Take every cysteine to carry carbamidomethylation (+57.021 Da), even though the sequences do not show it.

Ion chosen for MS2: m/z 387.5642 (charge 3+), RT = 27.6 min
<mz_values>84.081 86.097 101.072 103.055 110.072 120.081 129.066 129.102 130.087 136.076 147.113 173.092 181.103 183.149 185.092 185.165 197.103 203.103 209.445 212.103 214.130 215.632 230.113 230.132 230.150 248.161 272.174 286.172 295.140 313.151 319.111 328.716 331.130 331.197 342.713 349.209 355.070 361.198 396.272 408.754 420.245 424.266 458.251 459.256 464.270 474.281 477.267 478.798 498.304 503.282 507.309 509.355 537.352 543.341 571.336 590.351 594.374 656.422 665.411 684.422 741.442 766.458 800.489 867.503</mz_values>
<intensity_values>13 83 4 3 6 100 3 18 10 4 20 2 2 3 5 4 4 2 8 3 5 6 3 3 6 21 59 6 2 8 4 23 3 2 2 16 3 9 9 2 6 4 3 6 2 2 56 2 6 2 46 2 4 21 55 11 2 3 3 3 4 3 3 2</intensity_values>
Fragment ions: 147.113 -> y1 +K; 248.161 -> y2 +T; 349.209 -> y3 +T; 420.245 -> y4 +A; 477.267 -> y5 +G; 590.351 -> y6 +L; 800.489 -> y8 +PL; 478.798 -> y9++ +R; 507.309 -> y10++ +G; 361.198 -> b3 +FGR; 181.103 -> b3++; 458.251 -> b4 +P; 571.336 -> b5 +L; 286.172 -> b5++; 684.422 -> b6 +L; 342.713 -> b6++; 741.442 -> b7 +G; 129.102 -> y1-H2O; 130.087 -> y1-NH3; 230.150 -> y2-H2O; 331.197 -> y3-H2O; 459.256 -> y5-H2O; 230.132 -> y5-H2O++; 498.304 -> y10-H2O++; 543.341 -> a5; 656.422 -> a6; 101.072 -> GA-CO internal; 129.066 -> GA internal; 173.092 -> AT internal; 185.092 -> TT-H2O internal; 203.103 -> TT internal; 212.103 -> GAT-H2O internal; 214.130 -> GR internal; 230.113 -> GAT internal; 424.266 -> GRPL internal; 84.081 -> immonium K-NH3; 86.097 -> immonium L/I; 120.081 -> immonium F
What it could be:
1. FGRPLLGATTK (prob. 99%)
Modifications: none
Calculated mass: 1159.6713 Da
Backbone bonds with an ion: 10 of 10
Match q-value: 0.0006
Residues the ladder does not order: none

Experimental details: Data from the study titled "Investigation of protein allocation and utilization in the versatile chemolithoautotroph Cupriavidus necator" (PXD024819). The sample material stems from Cupriavidus necator H16. Sample details: strain: H16 (DSM 428); genome: GCA_000009285.2; material: whole cells; setting: chemostat steady state; medium: minimal medium, ammonium limitation (fructose carbon source); dilution rate: 0.25 per hour. The proteins were cleaved with trypsin. Fragmentation: HCD; instrument: Q Exactive HF.